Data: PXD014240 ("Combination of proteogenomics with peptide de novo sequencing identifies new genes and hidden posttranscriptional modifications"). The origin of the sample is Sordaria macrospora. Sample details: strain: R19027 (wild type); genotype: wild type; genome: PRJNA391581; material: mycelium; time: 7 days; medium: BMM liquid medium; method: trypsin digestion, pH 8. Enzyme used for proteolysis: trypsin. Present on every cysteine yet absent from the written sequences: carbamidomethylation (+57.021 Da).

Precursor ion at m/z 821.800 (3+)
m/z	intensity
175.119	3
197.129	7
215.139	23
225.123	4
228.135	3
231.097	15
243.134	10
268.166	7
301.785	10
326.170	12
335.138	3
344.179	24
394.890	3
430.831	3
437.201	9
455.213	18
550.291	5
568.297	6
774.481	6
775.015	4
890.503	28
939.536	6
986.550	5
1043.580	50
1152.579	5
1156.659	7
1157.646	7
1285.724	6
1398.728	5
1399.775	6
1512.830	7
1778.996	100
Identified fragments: 1779.00 -> y17, 1043.58 -> y10, 344.18 -> b3, 215.14 -> a2, 455.21 -> b4-H2O, 231.10 -> int(TE), 326.17 -> b3-H2O, 243.13 -> b2, 197.13 -> int(VP), 268.17 -> int(PGI), 1156.66 -> y11, 939.54 -> y18++, 774.48 -> y7, 568.30 -> b5-H2O, 986.55 -> y9, 225.12 -> b2-H2O
Putative peptide: ELTELVPGILNQLGPDSLASLRK
Confidence in the match: high, 90%
Other contenders: none in contention
Mods: none; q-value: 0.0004; Source protein: Nascent polypeptide-associated complex subunit beta (SMACR_02877, A0A8S8ZTW5); Taxon: Sordaria macrospora; Neutral mass: 2462.378 Da; Residues whose order the peaks leave open: E1-L2, E4-L5, P7-Q12, P15-D16, S17-K23